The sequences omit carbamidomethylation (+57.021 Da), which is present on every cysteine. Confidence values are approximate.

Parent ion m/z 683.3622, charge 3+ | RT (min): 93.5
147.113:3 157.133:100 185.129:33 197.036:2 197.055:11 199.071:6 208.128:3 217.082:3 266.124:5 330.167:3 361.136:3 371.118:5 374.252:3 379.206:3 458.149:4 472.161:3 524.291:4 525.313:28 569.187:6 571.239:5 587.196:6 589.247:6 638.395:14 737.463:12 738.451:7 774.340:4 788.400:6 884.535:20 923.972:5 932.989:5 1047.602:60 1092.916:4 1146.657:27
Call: AIESGDTDLVYFVLHQLK
Confidence: 90%
PTMs: none | Calculated mass: 2047.0626 Da | Precursor error: +1.1 ppm | Backbone bonds with an ion: 8 of 17 | Protein: Probable vacuolar protein sorting-associated protein 16 homolog (SMACR_00085, A0A8S8ZK09) | Position in protein: 553-570 | Species: Sordaria macrospora | Order taken from the database: A1-I2, E3-L9, H15-L17
Explained peaks:
* 147.113 = y1
* 157.133 = a2
* 185.129 = b2
* 199.071 = internal-ES-H2O
* 217.082 = internal-ES
* 266.124 = internal-HQ
* 330.167 = internal-IES
* 361.136 = internal-SGDT
* 379.206 = internal-LHQ
* 525.313 = y4
* 638.395 = y5
* 737.463 = y6
* 884.535 = y7
* 923.972 = y16-NH3²⁺
* 1047.602 = y8
* 1146.657 = y9

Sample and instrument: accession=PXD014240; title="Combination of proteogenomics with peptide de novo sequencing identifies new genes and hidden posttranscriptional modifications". The biological material was derived from Sordaria macrospora. Digested with trypsin.